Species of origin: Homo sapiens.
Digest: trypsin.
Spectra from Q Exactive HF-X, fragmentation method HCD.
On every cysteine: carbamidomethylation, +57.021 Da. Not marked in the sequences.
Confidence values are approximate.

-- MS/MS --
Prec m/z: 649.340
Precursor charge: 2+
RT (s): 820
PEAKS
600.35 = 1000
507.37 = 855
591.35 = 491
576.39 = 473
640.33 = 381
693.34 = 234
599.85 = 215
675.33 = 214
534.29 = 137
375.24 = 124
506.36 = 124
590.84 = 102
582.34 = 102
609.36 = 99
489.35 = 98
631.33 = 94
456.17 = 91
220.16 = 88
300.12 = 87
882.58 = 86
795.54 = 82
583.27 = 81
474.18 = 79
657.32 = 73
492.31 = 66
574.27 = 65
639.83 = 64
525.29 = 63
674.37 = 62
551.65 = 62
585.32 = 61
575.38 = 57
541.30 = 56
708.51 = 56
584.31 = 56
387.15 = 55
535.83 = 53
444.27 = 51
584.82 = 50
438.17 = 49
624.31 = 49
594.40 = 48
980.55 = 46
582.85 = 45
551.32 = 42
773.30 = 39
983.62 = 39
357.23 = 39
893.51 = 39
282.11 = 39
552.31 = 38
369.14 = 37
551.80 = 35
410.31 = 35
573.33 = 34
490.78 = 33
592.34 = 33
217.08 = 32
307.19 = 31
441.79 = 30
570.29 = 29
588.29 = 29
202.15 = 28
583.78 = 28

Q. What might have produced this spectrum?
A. ESTSSK[+4.0251]S[+79.9663]PPR[+6.0201]K[+4.0251]
Conf.: almost certain
Lower-ranked matches: -

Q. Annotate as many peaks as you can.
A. int. SK[+4.0251]-H2O = 202.15, b2 = 217.08, int. SK[+4.0251] = 220.16, b3-H2O = 300.12, int. SSK[+4.0251] = 307.19, int. PPR[+6.0201] = 357.23, b4-H2O = 387.15, y3 = 410.31, y8-H3PO4++ = 441.79, b5-H2O = 474.18, y4-H2O = 489.35, y8++ = 490.78, y9-H3PO4++ = 492.31, y4 = 507.37, b10-H3PO4++ = 525.29, y10-H3PO4++ = 535.83, y9++ = 541.30, b10++ = 574.27, y5-H3PO4 = 576.39, y10++ = 584.82, y10++ isotope = 585.32, precursor-H3PO4++ = 600.35, b6 = 624.31, precursor-H2O++ = 640.33, y5 = 674.37, b7-H3PO4 = 693.34, y6-H3PO4 = 708.51, b7-H2O = 773.30, y7-H3PO4 = 795.54, y8-H3PO4 = 882.58, y7 = 893.51, y8 = 980.55, y9-H3PO4 = 983.62

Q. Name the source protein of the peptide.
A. General transcription factor II-I (GTF2I, P78347), residues 817 to 827.